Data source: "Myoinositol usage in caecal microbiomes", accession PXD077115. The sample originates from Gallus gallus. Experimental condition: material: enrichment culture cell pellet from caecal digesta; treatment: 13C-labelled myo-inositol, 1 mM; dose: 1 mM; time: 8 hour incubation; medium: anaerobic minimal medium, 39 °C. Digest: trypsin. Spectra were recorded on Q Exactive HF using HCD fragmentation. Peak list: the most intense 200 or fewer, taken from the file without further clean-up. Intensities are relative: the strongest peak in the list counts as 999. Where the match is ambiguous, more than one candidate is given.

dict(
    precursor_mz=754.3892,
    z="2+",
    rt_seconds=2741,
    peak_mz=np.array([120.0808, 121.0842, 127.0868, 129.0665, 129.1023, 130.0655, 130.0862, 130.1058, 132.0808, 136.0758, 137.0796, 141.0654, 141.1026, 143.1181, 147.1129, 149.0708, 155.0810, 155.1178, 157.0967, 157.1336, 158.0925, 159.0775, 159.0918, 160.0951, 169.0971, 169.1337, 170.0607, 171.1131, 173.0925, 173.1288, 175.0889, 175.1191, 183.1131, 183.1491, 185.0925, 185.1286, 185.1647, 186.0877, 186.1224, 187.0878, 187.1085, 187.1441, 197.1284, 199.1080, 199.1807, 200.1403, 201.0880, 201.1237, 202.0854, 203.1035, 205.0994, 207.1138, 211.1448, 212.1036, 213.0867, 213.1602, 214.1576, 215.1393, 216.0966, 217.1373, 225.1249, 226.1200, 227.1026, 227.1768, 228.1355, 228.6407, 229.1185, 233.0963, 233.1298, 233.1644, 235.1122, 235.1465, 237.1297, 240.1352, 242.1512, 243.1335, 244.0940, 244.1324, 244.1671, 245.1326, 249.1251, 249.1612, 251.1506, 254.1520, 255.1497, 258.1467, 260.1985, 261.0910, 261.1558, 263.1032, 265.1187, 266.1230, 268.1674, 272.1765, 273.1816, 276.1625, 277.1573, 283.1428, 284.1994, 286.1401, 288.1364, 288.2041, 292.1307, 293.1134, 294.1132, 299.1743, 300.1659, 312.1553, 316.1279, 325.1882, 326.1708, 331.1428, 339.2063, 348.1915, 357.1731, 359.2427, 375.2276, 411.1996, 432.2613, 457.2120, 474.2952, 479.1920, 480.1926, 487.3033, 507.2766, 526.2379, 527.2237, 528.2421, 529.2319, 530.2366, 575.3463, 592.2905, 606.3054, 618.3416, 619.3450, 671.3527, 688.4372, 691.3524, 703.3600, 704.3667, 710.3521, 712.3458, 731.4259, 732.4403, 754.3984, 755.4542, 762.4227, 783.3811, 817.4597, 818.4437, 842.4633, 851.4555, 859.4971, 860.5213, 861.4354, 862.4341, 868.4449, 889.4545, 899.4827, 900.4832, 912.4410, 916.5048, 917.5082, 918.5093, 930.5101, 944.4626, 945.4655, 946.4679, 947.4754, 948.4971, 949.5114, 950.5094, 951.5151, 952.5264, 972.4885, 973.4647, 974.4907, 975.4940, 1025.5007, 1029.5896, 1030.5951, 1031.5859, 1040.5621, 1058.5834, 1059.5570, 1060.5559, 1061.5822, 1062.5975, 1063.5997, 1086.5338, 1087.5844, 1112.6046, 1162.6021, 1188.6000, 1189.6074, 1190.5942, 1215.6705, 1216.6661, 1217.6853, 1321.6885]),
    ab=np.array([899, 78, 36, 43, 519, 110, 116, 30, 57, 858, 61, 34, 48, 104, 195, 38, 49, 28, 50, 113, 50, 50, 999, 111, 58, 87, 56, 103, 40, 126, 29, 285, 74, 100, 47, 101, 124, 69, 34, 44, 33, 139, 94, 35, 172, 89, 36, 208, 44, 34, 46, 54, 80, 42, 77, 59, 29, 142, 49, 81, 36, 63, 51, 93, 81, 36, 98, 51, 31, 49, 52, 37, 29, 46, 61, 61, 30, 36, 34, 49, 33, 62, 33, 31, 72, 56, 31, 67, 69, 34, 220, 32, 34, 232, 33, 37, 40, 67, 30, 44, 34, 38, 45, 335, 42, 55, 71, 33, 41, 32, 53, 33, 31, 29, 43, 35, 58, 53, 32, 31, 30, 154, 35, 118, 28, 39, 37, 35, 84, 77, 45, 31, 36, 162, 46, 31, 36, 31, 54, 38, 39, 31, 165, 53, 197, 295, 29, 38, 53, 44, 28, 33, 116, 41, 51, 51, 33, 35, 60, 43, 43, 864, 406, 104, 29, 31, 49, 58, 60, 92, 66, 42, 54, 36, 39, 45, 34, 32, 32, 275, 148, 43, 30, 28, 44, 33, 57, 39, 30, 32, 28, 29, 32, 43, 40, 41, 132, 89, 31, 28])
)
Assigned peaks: 175.1191 (y(1) +R); 288.2041 (y(2) +L); 359.2427 (y(3) +A); 487.3033 (y(5) +GA); 618.3416 (y(6) +M); 731.4259 (y(7) +L); 916.5048 (y(9) +GQ); 1029.5896 (y(10) +I); 1215.6705 (y(11) +W); 293.1134 (b(2) +YE); 479.1920 (b(3) +W); 158.0925 (y(1)-NH3); 842.4633 (y(8)-NH3); 899.4827 (y(9)-NH3); 265.1187 (a(2)); 299.1743 (int(IGQ)); 331.1428 (int(MGAA)); 136.0758 (Y immonium); 159.0918 (W immonium); 137.0796 (Y immonium 13C); 160.0951 (W immonium 13C); 266.1230 (a(2) 13C); 480.1926 (b(3) 13C); 619.3450 (y(6) 13C); 900.4832 (y(9)-NH3 13C); 917.5082 (y(9) 13C); 918.5093 (y(9) 13C2); 1030.5951 (y(10) 13C); 1216.6661 (y(11) 13C)
Top hit: YEWIGQLMGAALR
Reliability: leaning, 75%
Also possible: YEWIGQIMGAALR, doubtful, 20%
These differ only by I and L, which have the same mass.
Neutral mass: 1506.764 Da